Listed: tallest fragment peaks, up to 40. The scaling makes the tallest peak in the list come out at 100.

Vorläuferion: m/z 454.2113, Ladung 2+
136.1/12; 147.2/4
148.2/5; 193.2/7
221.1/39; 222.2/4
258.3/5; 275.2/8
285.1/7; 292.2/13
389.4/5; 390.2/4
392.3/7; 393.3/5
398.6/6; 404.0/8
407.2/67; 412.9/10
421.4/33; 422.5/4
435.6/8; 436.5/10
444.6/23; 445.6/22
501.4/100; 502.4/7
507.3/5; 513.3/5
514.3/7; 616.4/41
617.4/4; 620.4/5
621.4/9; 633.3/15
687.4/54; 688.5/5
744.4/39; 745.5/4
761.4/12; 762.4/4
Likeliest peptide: YGADPEQK
Match confidence: 99%
Alternatives: none
Molecular formula: C39H58N10O15; Precursor error: -0.3 ppm; Matched intensity: 68%; Bonds covered: 6 of 7; Precursor neutral mass: 906.408 Da
Matched peaks:
| m/z | ion |
|---|---|
| 147.2 | y(1) |
| 193.2 | a(2) |
| 221.1 | b(2) |
| 258.3 | y(2)-NH3 |
| 275.2 | y(2) |
| 292.2 | b(3) |
| 407.2 | b(4) |
| 501.4 | y(4) |
| 502.4 | y(4) 13C |
| 616.4 | y(5) |
| 617.4 | y(5) 13C |
| 633.3 | b(6) |
| 687.4 | y(6) |
| 688.5 | y(6) 13C |
| 744.4 | y(7) |
| 745.5 | y(7) 13C |
| 761.4 | b(7) |
| 762.4 | b(7) 13C |

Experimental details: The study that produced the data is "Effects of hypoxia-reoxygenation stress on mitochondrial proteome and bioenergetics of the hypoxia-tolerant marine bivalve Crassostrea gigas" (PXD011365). The sample was taken from Magallana gigas. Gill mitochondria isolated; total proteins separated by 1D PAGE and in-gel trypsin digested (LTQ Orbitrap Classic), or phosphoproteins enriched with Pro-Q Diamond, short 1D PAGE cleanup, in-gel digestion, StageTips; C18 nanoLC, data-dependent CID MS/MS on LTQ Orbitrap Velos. Recorded for this sample: material: gill mitochondria. The digest was prepared with trypsin. Ions fragmented via CID. The fragment scans are low resolution (about ±0.5 m/z).